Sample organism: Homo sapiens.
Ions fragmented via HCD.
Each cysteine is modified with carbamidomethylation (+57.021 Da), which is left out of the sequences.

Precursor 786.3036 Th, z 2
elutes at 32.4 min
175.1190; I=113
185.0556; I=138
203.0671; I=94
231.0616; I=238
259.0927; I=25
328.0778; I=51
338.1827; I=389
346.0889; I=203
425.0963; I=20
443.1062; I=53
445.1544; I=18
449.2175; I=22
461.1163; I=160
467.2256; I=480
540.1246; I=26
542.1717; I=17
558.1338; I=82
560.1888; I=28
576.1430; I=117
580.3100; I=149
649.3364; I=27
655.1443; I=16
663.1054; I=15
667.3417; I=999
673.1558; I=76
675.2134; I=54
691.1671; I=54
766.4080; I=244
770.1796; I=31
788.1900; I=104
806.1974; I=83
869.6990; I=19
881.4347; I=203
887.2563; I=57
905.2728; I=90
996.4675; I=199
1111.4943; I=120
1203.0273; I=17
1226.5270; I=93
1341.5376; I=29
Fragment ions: 175.1190 y1, 338.1827 y2, 467.2256 y3, 580.3100 y4, 667.3417 y5, 766.4080 y6, 881.4347 y7, 996.4675 y8, 1111.4943 y9, 1226.5270 y10, 1341.5376 y11, 231.0616 b2, 346.0889 b3, 461.1163 b4, 576.1430 b5, 691.1671 b6, 806.1974 b7, 905.2728 b8, 449.2175 y3-H2O, 649.3364 y5-H2O, 328.0778 b3-H2O, 443.1062 b4-H2O, 558.1338 b5-H2O, 673.1558 b6-H2O, 788.1900 b7-H2O, 887.2563 b8-H2O, 203.0671 a2, 445.1544 internal-DDDV
Rank 1: DDDDDDDVSIEYR, probability 99%
Mods: none
Chemical formula: C62H90N16O32
Calculated monoisotopic mass: 1570.5907 Da
Matched intensity: 92%
Backbone bonds with an ion: 11 of 12
From protein: Sarcoplasmic reticulum histidine-rich calcium-binding protein (HRC, P23327)
Protein's organism: Homo sapiens
Residues whose order the peaks leave open: none